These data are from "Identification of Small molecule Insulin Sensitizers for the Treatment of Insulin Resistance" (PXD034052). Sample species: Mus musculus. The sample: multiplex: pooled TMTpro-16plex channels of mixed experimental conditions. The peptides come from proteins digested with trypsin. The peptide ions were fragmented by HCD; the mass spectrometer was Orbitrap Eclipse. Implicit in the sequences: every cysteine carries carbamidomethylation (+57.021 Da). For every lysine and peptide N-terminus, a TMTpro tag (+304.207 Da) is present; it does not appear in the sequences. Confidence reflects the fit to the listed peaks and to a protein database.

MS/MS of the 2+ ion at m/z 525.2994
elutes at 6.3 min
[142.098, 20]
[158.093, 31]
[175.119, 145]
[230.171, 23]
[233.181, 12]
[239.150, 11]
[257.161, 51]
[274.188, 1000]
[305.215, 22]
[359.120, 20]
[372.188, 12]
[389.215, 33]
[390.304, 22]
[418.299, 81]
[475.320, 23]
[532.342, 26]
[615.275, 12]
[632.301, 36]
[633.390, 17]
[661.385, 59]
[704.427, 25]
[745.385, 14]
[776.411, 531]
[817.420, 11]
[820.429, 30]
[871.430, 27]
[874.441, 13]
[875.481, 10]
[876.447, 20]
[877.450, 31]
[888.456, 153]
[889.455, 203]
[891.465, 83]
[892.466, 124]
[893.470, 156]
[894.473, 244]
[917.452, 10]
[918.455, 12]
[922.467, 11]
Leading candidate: LGGEDVR (very strong)
Modifications: only the fixed ones
Elemental formula: C38[13C]7H77N11[15N]2O15
Calculated monoisotopic mass: 1048.5838 Da
Mass error: +0.5 ppm
Backbone bonds with an ion: 6 of 6
Protein: Alpha-2-HS-glycoprotein (AHSG, P12763)
Protein positions: 239-245
Taxon: Bos taurus
Measured neutral mass: 1048.584 Da
Cleavage: one end was not made by the enzyme
Matched peaks:
ion	m/z
y1	175.12
y2	274.19
y3	389.22
y6	632.30
b1	418.30
b2	475.32
b3	532.34
b4	661.39
b5	776.41
b6	875.48
y1-NH3	158.09
y2-NH3	257.16
y3-NH3	372.19
y6-NH3	615.28
a1	390.30
a4	633.39
internal GGED	359.12
whole tag	305.22